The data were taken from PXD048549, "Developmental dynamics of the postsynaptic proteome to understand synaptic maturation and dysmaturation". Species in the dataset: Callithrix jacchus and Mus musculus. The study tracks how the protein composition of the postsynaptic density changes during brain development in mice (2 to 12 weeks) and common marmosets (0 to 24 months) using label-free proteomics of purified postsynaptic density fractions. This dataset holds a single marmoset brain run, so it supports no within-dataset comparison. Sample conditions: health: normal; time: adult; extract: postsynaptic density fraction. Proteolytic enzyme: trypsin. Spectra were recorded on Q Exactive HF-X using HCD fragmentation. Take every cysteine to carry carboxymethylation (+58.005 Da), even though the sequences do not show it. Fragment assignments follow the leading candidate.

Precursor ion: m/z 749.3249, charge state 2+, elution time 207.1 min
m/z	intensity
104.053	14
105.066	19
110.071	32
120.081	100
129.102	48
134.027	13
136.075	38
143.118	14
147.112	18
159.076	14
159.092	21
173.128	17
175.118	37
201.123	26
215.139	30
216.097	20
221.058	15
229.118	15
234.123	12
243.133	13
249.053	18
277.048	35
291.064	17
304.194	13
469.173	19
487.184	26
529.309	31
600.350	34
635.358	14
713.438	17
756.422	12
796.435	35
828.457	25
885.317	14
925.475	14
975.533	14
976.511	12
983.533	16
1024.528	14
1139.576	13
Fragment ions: y1 +R (175.118), y5 (529.309), y6 +A (600.350), y7 +I (713.438), y8 +D (828.457), y9 +F (975.533), b2 +CD (277.048), a1 (134.027), a2 (249.053), M immonium (104.053), F immonium (120.081)
Peptide: CDMDFDIAGPSIR
Confidence: very high
Modifications: only the fixed ones
Molecular formula: C62H96N16O23S2
Theoretical neutral mass: 1496.6276 Da
Precursor mass error: +5.1 ppm
Matched intensity: 37%
From protein: Non-selective voltage-gated ion channel VDAC1 (VDAC1, A0A8I3W4L6)
Observed mass: 1496.635 Da
Cleavage: one end was not made by the enzyme